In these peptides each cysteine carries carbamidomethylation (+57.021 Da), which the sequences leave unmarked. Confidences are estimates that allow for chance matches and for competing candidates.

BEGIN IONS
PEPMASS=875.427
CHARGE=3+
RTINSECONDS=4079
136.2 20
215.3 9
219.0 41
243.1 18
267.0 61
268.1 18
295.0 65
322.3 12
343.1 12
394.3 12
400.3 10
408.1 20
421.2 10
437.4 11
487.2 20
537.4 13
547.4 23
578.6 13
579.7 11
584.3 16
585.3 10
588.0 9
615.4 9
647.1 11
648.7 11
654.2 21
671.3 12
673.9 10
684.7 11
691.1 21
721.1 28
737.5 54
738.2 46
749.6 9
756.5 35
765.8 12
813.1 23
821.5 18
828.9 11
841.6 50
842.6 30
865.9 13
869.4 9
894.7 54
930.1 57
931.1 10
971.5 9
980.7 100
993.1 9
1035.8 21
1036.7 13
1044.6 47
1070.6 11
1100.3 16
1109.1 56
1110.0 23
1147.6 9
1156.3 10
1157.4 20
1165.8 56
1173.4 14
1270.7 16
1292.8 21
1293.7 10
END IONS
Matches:
1. YMLEQTAYIAVADQADPEKSPQR - 50%
2. YMLEQTAYLAVADQADPEKSPQR - 50%
Mass alone cannot separate the I and L versions.
Measured neutral mass: 2623.259 Da
Marked peaks, assuming the first:
a2: 267.0
b2: 295.0
y3: 400.3
b3: 408.1
y7++: 421.2
y4: 487.2
y5: 615.4
y18+++: 654.2
y12++: 671.3
y13++: 721.1
y14++: 756.5
y15++: 813.1
y7: 841.6
y7 13C: 842.6
precursor-H2O+++: 869.4
y16++: 894.7
y17++: 930.1
y18++: 980.7
y19++: 1044.6
y20++: 1109.1
y21++: 1165.8
y11: 1270.7

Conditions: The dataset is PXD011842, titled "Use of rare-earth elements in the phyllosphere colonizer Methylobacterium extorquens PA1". The sample was sourced from Methylorubrum extorquens PA1. Sample conditions: strain: PA1; material: bacterial cells. Digestion protease: trypsin. The instrument in this experiment was Orbitrap Fusion; ions were fragmented by HCD. Expect fragment mass errors of up to 0.5 m/z.